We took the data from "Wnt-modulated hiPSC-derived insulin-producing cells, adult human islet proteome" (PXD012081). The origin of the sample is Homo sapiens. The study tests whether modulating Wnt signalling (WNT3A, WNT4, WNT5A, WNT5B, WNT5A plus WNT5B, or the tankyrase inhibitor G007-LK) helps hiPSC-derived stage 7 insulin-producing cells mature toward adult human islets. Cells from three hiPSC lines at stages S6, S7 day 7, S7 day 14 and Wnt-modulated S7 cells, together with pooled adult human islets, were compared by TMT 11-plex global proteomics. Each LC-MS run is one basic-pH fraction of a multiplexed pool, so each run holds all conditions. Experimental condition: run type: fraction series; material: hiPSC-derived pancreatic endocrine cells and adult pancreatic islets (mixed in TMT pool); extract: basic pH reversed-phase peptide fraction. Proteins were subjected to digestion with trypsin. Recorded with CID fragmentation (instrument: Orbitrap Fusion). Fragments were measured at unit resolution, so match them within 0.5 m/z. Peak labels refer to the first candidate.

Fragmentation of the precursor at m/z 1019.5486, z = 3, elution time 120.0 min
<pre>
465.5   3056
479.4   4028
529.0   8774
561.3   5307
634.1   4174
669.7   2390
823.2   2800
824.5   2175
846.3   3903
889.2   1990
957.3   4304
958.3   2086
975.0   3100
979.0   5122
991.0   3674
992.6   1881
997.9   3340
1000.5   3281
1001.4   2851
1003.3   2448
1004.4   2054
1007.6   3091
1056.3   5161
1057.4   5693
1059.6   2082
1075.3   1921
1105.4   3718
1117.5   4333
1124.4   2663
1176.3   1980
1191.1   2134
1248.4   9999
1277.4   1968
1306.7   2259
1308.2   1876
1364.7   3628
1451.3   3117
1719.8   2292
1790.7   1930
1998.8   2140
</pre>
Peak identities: no ion series assigned
Rank 1: no confident match